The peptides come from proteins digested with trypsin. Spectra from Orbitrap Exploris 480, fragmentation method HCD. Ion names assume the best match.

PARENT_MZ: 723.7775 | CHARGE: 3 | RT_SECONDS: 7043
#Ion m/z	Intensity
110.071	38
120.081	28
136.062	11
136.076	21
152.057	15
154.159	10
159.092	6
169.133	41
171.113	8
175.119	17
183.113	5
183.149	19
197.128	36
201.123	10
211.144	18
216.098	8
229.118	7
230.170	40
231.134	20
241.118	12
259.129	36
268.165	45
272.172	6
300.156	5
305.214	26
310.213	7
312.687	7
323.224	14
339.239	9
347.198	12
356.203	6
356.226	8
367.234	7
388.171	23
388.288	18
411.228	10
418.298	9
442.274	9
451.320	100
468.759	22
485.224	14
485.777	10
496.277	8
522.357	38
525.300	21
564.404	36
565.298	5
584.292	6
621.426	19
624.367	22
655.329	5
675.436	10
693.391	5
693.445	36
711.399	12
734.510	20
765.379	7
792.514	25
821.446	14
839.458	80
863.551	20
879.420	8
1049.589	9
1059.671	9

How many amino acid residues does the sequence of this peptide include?
It has 15 residues.

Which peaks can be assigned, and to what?
imm Y at 136.076, intact tag at 305.214, int. PLV at 310.213, y1+ at 451.320, y2+ at 522.357, b2+ at 525.300, y3+ at 621.426, b3+ at 624.367, b4-H2O+ at 693.391, b4+ at 711.399, y4+ at 734.510, b5-H2O+ at 821.446, b5+ at 839.458, b7+ at 1049.589

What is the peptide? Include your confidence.
(tmtpro)-YGVSQPLVSSIIVAK(tmtpro)
Chance of being right: 99%